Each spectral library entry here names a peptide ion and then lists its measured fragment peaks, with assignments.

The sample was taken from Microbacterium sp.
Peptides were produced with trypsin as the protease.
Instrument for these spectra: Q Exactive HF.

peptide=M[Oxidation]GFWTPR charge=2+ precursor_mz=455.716
[70.066,100] immonium P
[698.458,45]
[185.093,37]
[120.081,30] immonium F
[559.302,30] y4
[74.061,27] immonium T
[213.087,23]
[488.322,23]
[175.119,20] y1
[205.065,19] b2
[183.149,19]
[86.097,18]
[272.172,17] y2
[373.221,16] y3
[211.144,12]
[260.140,11]
[763.393,10] y6
[601.405,10]
[352.133,10] b3
[375.235,9]
[773.372,9]
[72.082,9]
[288.134,9] b3-CH4SO
[177.070,9] a2
[159.092,8] immonium W
[288.202,7]
[255.145,7] y2-NH3
[84.045,7]
[215.082,6]
[541.289,6] y4-H2O
[130.066,4]
[706.374,4] y5
[113.072,3]
[813.493,3]
[329.194,3]
[101.071,3]
[302.488,3]
[141.102,3]
[198.087,2]
[270.124,2]
[129.103,2]
[141.066,2] b2-CH4SO
[349.733,2]
Confidence: confident, 99%

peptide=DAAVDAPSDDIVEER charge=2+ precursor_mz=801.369
[1059.495,100] y9
[258.108,82] b3
[187.071,60] b2
[1245.559,57] y11
[1130.531,32] y10
[159.076,17] a2
[444.171,15]
[286.139,15] int. AVD
[213.087,12]
[175.119,12] y1
[304.162,10] y2
[645.357,10] y5
[357.177,10] b4
[760.383,9] y6
[1344.629,8] y12
[373.135,8]
[143.118,7] int. AV-CO
[962.444,7] y8
[215.102,6] int. VD
[433.203,6] y3
[171.113,5] int. AV
[472.205,5] b5
[284.124,5] int. DAP
[532.274,5] y4
[302.098,4]
[329.182,4] a4
[543.240,4] b6
[454.191,3] b5-H2O
[1227.559,3] y11-H2O
[1041.491,3] y9-H2O
[875.409,3] y7
[415.143,3] int. PSDD
[355.122,3]
[427.180,2]
[401.167,2]
[242.150,2] int. AAV
[416.179,2] y3-NH3
[426.198,2]
[329.143,2]
[185.092,2] int. PS
[327.131,2]
[1228.533,2] y11-NH3
[528.230,2] int. PSDDI
[143.082,2] int. AA
[1042.475,2] y9-NH3
[383.192,2] int. VDAP
[197.129,2]
[1112.526,2] y10-H2O
[230.113,2] a3
[141.066,2]
[183.149,2]
[398.167,1]
[530.252,1] y9(2+)
[339.167,1] b4-H2O
[169.097,1] int. AP
[399.152,1]
[240.097,1] b3-H2O
[312.156,1]
[498.220,1]
[1415.671,1] y13
Confidence: confident, 99%

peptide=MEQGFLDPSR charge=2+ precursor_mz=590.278
[86.097,100] immonium L/I
[359.204,76] y3
[104.053,66] immonium M
[101.072,40] immonium Q
[175.119,37] y1
[110.072,35]
[129.102,34]
[120.081,29] immonium F
[136.076,27]
[233.095,18] a2
[84.081,17]
[791.404,15] y7
[147.114,13]
[84.045,13] immonium E-H2O
[587.314,12] y5
[919.464,11] y8
[202.087,10]
[170.062,10]
[199.181,9]
[334.437,9]
[212.863,9]
Confidence: confident, 99%

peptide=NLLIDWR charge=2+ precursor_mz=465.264
[86.097,100] immonium L/I
[361.198,86] y2
[200.139,81] a2
[702.395,29] y5
[228.135,26] b2
[589.306,24] y4
[183.112,13]
[88.040,9] immonium D
[72.082,8]
[214.154,8]
[155.116,8]
[175.119,7] y1
[121.248,6]
Confidence: confident, 99%